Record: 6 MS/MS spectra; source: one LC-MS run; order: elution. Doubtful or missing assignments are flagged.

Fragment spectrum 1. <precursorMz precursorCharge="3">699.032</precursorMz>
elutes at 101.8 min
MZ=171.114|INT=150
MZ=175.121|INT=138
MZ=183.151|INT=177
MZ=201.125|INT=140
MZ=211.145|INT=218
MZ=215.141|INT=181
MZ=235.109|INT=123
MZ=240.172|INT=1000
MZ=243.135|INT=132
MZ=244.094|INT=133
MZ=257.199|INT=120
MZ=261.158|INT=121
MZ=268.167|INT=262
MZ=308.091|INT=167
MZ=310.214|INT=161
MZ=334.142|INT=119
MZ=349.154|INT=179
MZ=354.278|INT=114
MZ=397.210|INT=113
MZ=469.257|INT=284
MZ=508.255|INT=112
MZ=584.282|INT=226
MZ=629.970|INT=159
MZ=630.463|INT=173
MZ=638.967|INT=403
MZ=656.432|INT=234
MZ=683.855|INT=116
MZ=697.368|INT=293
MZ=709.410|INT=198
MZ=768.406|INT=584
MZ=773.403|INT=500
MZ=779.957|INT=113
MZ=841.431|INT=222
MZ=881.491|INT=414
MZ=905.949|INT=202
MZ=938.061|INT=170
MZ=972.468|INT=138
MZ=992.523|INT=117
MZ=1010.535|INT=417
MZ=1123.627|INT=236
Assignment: [+43.0058]-KLESDINELEIALDHANK
Certainty: 80%
Could also be: K[+43.0058]LESDINELEIALDHANK (prob. 5%)
Source protein: Putative myosin class i heavy chain (A0A4D5S0C3) | Taxon: Ixodes scapularis
Ions assigned, taking the likeliest candidate:
215.141 → internal LE-CO
243.135 → internal LE
244.094 → internal NE
257.199 → a2
261.158 → y2
268.167 → b2-NH3
397.210 → b3-NH3
469.257 → y4
584.282 → y5
683.855 → y12++
697.368 → y6
768.406 → y7
841.431 → y15++
881.491 → y8
905.949 → y16++
972.468 → b8
992.523 → y9-H2O
1010.535 → y9
1123.627 → y10

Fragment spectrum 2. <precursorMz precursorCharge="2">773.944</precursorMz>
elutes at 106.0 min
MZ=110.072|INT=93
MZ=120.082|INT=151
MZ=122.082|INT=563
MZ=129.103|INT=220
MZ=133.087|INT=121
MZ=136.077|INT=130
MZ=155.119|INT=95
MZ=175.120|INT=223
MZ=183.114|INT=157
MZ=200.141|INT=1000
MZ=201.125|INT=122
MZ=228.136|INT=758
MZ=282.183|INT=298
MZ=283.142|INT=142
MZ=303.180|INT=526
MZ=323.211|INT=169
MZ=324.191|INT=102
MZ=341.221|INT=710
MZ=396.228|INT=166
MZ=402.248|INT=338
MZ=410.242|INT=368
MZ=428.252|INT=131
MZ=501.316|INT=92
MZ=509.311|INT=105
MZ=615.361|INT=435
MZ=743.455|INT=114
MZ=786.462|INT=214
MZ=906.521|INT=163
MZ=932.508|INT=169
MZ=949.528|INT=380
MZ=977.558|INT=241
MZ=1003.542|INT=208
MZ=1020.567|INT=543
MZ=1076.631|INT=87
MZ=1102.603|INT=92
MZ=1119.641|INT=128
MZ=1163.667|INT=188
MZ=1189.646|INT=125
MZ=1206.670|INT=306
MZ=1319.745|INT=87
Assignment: NLLSVAYK[+43.0058]NVVGAR
Certainty: 90%
Ions assigned:
136.077 → Imm-Y
175.120 → y1
183.114 → internal LS-H2O
200.141 → a2
201.125 → internal LS
228.136 → b2
303.180 → y3
323.211 → b3-H2O
324.191 → b3-NH3
341.221 → b3
402.248 → y4
410.242 → b4-H2O
428.252 → b4
501.316 → y5
509.311 → b5-H2O
615.361 → y6
786.462 → y7
949.528 → y8
1003.542 → y9-NH3
1020.567 → y9
1102.603 → y10-NH3
1119.641 → y10
1189.646 → y11-NH3
1206.670 → y11
1319.745 → y12

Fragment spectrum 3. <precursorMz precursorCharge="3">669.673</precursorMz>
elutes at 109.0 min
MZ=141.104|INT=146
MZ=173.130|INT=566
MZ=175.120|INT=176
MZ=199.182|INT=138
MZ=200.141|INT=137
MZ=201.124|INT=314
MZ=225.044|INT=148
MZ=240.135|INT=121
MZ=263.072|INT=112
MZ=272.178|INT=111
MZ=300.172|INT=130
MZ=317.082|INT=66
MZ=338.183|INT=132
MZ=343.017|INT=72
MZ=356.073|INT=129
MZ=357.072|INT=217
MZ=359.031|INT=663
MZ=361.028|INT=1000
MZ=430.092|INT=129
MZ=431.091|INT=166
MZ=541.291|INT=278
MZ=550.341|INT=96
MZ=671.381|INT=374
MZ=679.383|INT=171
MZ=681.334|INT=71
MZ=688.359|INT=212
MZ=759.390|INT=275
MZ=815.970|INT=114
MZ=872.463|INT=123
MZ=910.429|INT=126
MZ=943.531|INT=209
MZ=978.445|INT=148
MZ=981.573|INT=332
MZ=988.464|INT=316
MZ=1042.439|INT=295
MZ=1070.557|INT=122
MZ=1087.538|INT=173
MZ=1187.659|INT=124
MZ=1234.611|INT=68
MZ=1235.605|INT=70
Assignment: SLTSLGDVFVNDAFGTAHR
Certainty: 90%
Source protein: Phosphoglycerate kinase (IscW_ISCW015616, B7P585) | Taxon: Ixodes scapularis
Ions assigned:
173.130 → a2
175.120 → y1
201.124 → b2
541.291 → y5
688.359 → y6
759.390 → y7
988.464 → y9
1087.538 → y10
1234.611 → y11
1235.605 → y11 isotope

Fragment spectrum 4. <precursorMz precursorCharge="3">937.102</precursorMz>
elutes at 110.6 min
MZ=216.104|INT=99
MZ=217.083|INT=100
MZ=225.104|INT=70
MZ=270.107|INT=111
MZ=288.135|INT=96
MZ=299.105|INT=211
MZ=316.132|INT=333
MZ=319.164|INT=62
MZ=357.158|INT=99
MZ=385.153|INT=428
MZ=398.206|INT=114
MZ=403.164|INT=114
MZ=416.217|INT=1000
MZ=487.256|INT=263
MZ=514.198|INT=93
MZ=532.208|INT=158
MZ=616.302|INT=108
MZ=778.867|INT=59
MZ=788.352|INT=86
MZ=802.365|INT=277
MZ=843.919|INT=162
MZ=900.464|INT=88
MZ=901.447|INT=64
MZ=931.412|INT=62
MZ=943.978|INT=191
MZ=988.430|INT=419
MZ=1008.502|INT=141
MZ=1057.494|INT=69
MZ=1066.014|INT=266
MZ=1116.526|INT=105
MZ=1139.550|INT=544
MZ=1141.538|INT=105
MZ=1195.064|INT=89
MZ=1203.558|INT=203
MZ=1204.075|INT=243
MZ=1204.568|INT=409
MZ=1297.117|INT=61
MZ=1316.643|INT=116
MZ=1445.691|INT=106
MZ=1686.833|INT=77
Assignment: DTWEFDESILQELSKGEGEEAPGDK
Certainty: 99%
Ions assigned:
217.083 → b2
288.135 → internal TW
316.132 → internal WE
319.164 → y3
385.153 → b3-H2O
398.206 → y4-H2O
403.164 → b3
416.217 → y4
487.256 → y5
514.198 → b4-H2O
532.208 → b4
616.302 → y6
778.867 → y15-NH3++
802.365 → y8
843.919 → y16++
900.464 → y17++
931.412 → y9
943.978 → y18++
988.430 → y10
1008.502 → y19++
1057.494 → y20-NH3++
1066.014 → y20++
1116.526 → y11
1139.550 → y21++
1195.064 → y22-H2O++
1203.558 → y12
1204.075 → y22++
1204.568 → y22++ isotope
1297.117 → y23++
1316.643 → y13
1445.691 → y14
1686.833 → y16

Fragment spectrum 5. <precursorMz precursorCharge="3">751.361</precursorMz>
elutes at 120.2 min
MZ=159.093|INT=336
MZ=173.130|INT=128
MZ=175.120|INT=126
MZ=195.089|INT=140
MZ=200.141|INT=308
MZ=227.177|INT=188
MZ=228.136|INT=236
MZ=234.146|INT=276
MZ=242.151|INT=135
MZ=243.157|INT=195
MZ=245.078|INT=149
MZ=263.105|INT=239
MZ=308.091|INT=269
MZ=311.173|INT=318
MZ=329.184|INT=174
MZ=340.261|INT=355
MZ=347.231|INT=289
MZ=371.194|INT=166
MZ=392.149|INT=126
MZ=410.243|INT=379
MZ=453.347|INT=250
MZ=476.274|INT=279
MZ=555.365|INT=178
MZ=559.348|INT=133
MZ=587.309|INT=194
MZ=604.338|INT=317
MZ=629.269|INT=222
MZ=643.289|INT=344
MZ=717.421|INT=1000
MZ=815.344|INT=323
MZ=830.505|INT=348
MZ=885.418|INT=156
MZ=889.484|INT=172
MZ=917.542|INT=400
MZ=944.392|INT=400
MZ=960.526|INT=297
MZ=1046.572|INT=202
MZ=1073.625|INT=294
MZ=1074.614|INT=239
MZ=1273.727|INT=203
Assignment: GHAFDTWEFDESILQELSK
Certainty: 99%
Ions assigned:
159.093 → Imm-W
195.089 → b2
227.177 → internal IL
234.146 → y2
242.151 → internal LQ
245.078 → internal DE
263.105 → internal FD
347.231 → y3
371.194 → internal LQE
392.149 → internal EFD
476.274 → y4
587.309 → y5-NH3
604.338 → y5
629.269 → b6
717.421 → y6
815.344 → b7
830.505 → y7
917.542 → y8
944.392 → b8
1046.572 → y9

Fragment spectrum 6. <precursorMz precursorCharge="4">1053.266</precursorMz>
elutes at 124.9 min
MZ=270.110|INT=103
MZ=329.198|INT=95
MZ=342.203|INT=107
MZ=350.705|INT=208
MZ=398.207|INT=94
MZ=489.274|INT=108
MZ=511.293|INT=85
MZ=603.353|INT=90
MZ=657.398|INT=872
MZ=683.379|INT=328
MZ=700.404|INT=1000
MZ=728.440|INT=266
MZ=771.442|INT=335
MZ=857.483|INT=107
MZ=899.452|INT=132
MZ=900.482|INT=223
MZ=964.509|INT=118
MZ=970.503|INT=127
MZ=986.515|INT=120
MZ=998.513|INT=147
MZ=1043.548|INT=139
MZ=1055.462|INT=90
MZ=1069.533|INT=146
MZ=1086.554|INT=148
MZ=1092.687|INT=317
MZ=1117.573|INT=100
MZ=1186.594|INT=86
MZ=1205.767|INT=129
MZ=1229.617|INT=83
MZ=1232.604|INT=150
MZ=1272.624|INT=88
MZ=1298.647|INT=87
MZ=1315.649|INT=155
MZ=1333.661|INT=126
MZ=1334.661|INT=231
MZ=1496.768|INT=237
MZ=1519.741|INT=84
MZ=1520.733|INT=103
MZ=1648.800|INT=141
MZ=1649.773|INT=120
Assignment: unidentified

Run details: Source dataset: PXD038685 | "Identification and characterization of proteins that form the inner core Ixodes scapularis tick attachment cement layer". Organisms in this study: Ixodes scapularis and Oryctolagus cuniculus. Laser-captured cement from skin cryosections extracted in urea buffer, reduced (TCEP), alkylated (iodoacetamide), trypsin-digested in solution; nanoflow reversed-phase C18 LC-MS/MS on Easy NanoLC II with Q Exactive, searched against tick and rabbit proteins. The protease used was trypsin. Measured on Q Exactive HF.